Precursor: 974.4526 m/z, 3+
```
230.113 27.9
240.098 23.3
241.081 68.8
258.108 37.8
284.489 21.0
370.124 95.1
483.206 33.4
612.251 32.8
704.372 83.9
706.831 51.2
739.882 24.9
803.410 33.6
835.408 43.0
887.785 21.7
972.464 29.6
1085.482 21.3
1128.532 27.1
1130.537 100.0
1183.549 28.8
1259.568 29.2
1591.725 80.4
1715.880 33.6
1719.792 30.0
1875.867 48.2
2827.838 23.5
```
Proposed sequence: QEELESTEVGVQGGAFEGTHMGPFVER via the M+1 peak (0.90)
Chemical formula: C125H190N34O45S | Monoisotopic mass: 2919.3345 Da | Bonds covered: 9 of 26 | Protein: EH domain-containing protein 2 (EHD2, Q9NZN4) | Position in protein: 399-425 | Organism: Homo sapiens | Residues the ladder does not order: Q1-E2, E3-V9, G10-V11, G13-F16, G18-T19, G22-R27
Annotated peaks:
```
230.113 27.9 "a2"
240.098 23.3 "b2-18"
241.081 68.8 "b2-17"
258.108 37.8 "b2"
284.489 21.0 "?"
370.124 95.1 "b3-17"
483.206 33.4 "b4-17"
612.251 32.8 "b5-17"
704.372 83.9 "y6"
706.831 51.2 "?"
739.882 24.9 "?"
803.410 33.6 "?"
835.408 43.0 "y7"
887.785 21.7 "?"
972.464 29.6 "y8"
1085.482 21.3 "?"
1128.532 27.1 "?"
1130.537 100.0 "y10"
1183.549 28.8 "b11-18"
1259.568 29.2 "y11"
1591.725 80.4 "y15"
1715.880 33.6 "?"
1719.792 30.0 "y16"
1875.867 48.2 "y18"
2827.838 23.5 "?"
```

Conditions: The biological material was derived from Homo sapiens. Conditions of this sample: strain: primary adipose-derived stem cells; medium: StemPro E8 serum- and albumin-free medium; time: 24 h preconditioning; method: nanoUPLC C18 reversed phase, Q Exactive Plus, positive mode, label-free. For digestion, trypsin was used. Fragmentation = HCD.